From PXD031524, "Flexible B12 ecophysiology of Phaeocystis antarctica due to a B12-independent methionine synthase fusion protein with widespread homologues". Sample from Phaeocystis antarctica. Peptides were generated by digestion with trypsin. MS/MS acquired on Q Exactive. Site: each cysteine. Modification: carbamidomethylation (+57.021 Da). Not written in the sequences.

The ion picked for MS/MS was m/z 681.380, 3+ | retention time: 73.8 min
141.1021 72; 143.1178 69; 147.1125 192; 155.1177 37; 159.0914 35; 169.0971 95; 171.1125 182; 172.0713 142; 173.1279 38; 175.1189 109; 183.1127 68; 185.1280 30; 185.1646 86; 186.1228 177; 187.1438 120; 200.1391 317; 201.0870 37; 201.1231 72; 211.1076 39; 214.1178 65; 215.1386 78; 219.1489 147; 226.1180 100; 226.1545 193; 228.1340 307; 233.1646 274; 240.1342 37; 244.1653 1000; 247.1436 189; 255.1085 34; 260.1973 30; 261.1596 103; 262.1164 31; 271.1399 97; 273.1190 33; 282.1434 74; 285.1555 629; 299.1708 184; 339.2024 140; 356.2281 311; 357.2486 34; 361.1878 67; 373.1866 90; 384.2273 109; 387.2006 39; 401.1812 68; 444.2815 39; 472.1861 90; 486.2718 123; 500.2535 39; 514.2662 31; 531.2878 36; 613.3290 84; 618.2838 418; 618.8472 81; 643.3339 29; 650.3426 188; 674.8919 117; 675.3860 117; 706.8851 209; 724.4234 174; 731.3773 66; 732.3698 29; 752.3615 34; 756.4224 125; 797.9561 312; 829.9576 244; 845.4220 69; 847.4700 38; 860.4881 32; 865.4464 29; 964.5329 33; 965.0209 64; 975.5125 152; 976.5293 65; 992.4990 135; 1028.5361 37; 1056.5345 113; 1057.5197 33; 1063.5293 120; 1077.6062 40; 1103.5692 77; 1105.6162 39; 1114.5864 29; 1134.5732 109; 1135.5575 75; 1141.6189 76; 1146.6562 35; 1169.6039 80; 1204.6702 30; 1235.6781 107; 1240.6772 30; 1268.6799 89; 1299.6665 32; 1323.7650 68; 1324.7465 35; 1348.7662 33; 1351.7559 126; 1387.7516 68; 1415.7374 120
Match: LGNVFVIGQGNRPM[Oxidation]VSLPK
ID confidence: firm
PTMs: oxidation on M14
Intensity explained: 43%
Bonds covered: 11 of 18
Species: Phaeocystis antarctica
Residues whose order the peaks leave open: G8-V15
Peaks accounted for: {"y2": 244.1653, "b3": 285.1555, "y15-CH4SO++": 797.9561, "a4": 356.2281, "y15++": 829.9576, "y13++": 706.8851, "y2-H2O": 226.1545, "y1": 147.1125, "y12++": 650.3426, "IGQ internal": 299.1708, "b2": 171.1125, "y14-CH4SO++": 724.4234, "y14++": 756.4224, "y13-CH4SO++": 674.8919, "b4": 384.2273, "y12-CH4SO": 1235.6781, "GNV internal": 271.1399, "b6-NH3": 613.3290, "a2": 143.1178, "NVF internal": 361.1878, "y18++": 965.0209, "y4": 444.2815, "b5": 531.2878, "y3": 357.2486, "y13-CH4SO": 1348.7662, "y12": 1299.6665, "b5-NH3": 514.2662}